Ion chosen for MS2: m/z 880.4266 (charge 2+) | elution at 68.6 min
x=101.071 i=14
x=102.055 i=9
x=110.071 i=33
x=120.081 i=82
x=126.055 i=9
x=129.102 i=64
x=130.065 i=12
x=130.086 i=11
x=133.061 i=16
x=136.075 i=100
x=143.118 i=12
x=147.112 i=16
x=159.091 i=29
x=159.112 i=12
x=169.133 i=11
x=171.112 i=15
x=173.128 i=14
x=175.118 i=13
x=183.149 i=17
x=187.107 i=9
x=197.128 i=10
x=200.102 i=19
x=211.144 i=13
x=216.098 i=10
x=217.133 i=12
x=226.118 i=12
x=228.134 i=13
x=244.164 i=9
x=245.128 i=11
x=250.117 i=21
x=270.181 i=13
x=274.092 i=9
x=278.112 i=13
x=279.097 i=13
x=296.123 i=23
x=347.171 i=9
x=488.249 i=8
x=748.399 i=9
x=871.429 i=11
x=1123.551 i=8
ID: FPLYNLGFGNNLNYN
Certainty: 0.90
Modifications: none | Theoretical neutral mass: 1758.8366 Da | Precursor error: +1.2 ppm | Explained intensity: 40% | Backbone bonds with an ion: 5 of 14 | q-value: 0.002 | Species: Homo sapiens | Neutral mass: 1758.839 Da | Specificity: one end was not made by the enzyme | Order not shown by the fragments: F1-P2, L3-L6, G7-N10, N11-N13
Fragment annotation: {"Imm-F": 120.081, "y1": 133.061, "Imm-Y": 136.075, "a2": 217.133, "b2": 245.128, "y2-18": 278.112, "y2-17": 279.097, "y2": 296.123, "internal PLYN": 488.249, "b6": 748.399, "b10": 1123.551}

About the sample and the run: Peptides were produced with trypsin as the protease. Source instrument: Q Exactive HF-X.